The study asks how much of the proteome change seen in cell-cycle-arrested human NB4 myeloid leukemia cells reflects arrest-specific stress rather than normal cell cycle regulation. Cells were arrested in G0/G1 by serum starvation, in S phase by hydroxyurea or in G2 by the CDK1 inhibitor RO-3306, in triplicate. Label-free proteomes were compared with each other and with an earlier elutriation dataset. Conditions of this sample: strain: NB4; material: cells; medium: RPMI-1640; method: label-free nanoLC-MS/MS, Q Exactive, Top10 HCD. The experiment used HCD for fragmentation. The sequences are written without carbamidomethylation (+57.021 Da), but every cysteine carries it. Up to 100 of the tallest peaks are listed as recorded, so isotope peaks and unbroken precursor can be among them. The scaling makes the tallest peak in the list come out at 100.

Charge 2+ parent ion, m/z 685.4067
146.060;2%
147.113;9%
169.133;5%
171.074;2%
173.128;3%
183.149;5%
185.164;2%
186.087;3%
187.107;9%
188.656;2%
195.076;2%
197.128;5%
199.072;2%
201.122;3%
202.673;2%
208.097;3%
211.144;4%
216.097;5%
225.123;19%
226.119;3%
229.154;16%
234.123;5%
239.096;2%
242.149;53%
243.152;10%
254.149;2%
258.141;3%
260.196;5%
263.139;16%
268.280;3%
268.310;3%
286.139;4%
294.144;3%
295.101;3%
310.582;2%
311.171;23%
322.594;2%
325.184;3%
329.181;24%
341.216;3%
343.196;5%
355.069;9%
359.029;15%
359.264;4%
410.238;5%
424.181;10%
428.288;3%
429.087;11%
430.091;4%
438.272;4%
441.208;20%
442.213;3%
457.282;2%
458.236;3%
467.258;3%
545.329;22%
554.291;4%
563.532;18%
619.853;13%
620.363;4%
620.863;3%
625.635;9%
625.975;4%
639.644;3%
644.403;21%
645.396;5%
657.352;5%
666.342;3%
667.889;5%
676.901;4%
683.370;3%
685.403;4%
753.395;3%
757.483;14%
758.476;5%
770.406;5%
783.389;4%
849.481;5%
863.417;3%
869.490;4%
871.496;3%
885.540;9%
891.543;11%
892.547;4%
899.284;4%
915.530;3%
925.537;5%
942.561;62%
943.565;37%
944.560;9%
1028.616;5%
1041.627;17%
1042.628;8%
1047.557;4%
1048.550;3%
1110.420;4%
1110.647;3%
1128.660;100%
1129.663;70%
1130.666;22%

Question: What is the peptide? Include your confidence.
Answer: LQSVGQIVGEVLK
ID confidence: confident, 99%
Alternatives: none found

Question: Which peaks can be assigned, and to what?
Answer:
m/z 1128.66: y11
m/z 1129.66: y11 13C
m/z 942.56: y9
m/z 242.15: b2
m/z 943.57: y9 13C
m/z 329.18: b3
m/z 311.17: b3-H2O
m/z 1130.67: y11 13C2
m/z 545.33: y5
m/z 644.40: y6
m/z 225.12: b2-NH3
m/z 1041.63: y10
m/z 757.48: y7
m/z 619.85: y12-H2O++
m/z 243.15: b2 13C
m/z 944.56: y9 13C2
m/z 147.11: y1
m/z 885.54: y8
m/z 187.11: int. SV
m/z 1042.63: y10 13C
m/z 216.10: int. QS
m/z 260.20: y2
m/z 925.54: y9-NH3
m/z 410.24: b4-H2O
m/z 685.40: precursor++
m/z 359.26: y3
m/z 286.14: int. VGE
m/z 1110.65: y11-H2O
m/z 467.26: b5-H2O
m/z 341.22: int. QIV
m/z 186.09: int. GQ

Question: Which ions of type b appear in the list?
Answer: b2 and b3.

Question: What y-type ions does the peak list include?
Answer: y1, y2, y3, y5, y6, y7, y8, y9, y10 and y11.

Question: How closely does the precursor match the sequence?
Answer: The calculated value is m/z 685.4061, and the resulting error is +0.9 ppm.